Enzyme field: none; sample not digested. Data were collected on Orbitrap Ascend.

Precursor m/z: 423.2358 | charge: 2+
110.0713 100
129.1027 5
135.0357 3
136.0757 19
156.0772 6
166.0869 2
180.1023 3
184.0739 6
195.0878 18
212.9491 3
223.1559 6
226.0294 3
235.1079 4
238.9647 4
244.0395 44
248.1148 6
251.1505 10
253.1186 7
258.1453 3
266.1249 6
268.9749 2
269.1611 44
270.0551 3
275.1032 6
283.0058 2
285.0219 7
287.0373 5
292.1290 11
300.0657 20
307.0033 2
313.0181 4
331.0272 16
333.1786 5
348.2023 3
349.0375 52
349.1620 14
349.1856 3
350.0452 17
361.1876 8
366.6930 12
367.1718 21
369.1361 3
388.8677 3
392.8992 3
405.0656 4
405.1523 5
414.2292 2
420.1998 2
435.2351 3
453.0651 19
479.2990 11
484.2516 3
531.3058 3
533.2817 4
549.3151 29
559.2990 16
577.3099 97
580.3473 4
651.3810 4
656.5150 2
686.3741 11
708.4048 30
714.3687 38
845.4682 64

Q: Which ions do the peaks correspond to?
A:
immonium H	110.07
b6	577.31
precursor	845.47
y2	269.16
b7	714.37
y7	708.40
a6	549.32
b4	367.17
b2	195.09
b6-H2O	559.30
b4-H2O	349.16
a7	686.37
y4	479.30
y2-H2O	251.15
b3	266.12
b3-H2O	248.11
y6	651.38
y5	580.35
internal PLH	348.20
precursor-H2O^2	414.23

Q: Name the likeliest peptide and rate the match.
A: HGATPLHL, probability 0.99